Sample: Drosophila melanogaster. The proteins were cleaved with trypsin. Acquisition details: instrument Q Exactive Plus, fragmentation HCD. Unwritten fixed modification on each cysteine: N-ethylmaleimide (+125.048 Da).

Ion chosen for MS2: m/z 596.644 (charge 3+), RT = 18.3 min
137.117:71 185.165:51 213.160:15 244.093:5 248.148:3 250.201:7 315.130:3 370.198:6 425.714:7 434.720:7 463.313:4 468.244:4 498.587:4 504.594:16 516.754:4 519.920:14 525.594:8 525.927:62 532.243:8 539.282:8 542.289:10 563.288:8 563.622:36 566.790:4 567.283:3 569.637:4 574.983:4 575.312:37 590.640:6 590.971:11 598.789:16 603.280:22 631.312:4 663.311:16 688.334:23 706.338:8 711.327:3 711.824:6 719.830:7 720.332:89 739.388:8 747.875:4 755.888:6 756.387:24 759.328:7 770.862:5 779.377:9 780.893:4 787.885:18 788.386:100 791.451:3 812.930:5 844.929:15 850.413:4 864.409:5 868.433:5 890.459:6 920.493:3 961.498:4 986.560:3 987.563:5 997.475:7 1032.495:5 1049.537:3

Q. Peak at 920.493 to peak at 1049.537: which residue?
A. Subtraction gives 129.044, which matches the residue mass of glutamate (E) (129.043).

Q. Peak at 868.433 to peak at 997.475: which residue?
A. Here the gap is 129.042, a match for glutamate (E) with its residue mass of 129.043.

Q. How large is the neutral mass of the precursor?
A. Neutral mass = 3 × (m/z − 1.00728) = 1786.910 Da.

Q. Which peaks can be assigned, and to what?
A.
| m/z | ion |
|---|---|
| 185.165 | a2 |
| 213.160 | b2 |
| 244.093 | int NE |
| 250.201 | int LK(+8.01) |
| 315.130 | int NEA |
| 370.198 | y6++ |
| 425.714 | y7-H2O++ |
| 434.720 | y7++ |
| 463.313 | b4 |
| 468.244 | y4-CH4SO |
| 516.754 | b9-NH3++ |
| 525.927 | y13+++ |
| 532.243 | y4 |
| 539.282 | y5-CH4SO |
| 563.622 | y14+++ |
| 566.790 | y10-CH4SO++ |
| 575.312 | prec-CH4SO+++ |
| 590.640 | prec-H2O+++ |
| 590.971 | prec-NH3+++ |
| 598.789 | y10++ |
| 603.280 | y5 |
| 631.312 | y11-CH4SO++ |
| 663.311 | y11++ |
| 688.334 | y12-CH4SO++ |
| 711.327 | y12-H2O++ |
| 711.824 | y12-NH3++ |
| 720.332 | y12++ |
| 739.388 | y6 |
| 756.387 | y13-CH4SO++ |
| 779.377 | y13-H2O++ |
| 788.386 | y13++ |
| 791.451 | b7 |
| 812.930 | y14-CH4SO++ |
| 844.929 | y14++ |
| 850.413 | y7-H2O |
| 868.433 | y7 |
| 920.493 | b8 |
| 997.475 | y8 |
| 1049.537 | b9 |

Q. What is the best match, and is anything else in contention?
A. VLK(+8.01)NEAQEEK(+8.01)AEM(+15.99)AR(+10.01)
Probability correct: 99%